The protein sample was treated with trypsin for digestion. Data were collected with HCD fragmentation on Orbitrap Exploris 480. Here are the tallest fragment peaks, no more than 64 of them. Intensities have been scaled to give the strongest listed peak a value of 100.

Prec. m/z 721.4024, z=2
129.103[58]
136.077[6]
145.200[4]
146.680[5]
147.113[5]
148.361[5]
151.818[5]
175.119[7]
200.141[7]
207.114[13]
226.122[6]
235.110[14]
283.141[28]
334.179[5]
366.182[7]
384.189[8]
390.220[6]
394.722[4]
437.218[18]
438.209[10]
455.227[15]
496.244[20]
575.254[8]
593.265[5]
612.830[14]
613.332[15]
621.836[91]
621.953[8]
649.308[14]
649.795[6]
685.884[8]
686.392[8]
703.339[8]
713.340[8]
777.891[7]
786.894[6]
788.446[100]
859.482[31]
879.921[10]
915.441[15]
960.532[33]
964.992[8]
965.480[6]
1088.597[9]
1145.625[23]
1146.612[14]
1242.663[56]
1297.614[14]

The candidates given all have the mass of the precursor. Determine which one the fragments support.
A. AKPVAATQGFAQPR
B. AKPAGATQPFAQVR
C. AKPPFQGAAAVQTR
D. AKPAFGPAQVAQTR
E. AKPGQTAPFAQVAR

Option E: AKPGQTAPFAQVAR. Matched b and y ions stand at 6 for A, 6 for B, 6 for C, 6 for D and 11 for E.

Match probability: 0.99
Peak identities: {"175.119": "y1", "200.141": "b2", "283.141": "internal-PGQ", "384.189": "internal-PGQT", "394.722": "y7++", "455.227": "internal-PGQTA", "612.830": "y12-H2O++", "613.332": "y12-NH3++", "621.836": "y12++", "685.884": "y13++", "686.392": "y13++ iso1", "788.446": "y7", "859.482": "y8", "960.532": "y9", "1088.597": "y10", "1145.625": "y11", "1242.663": "y12"}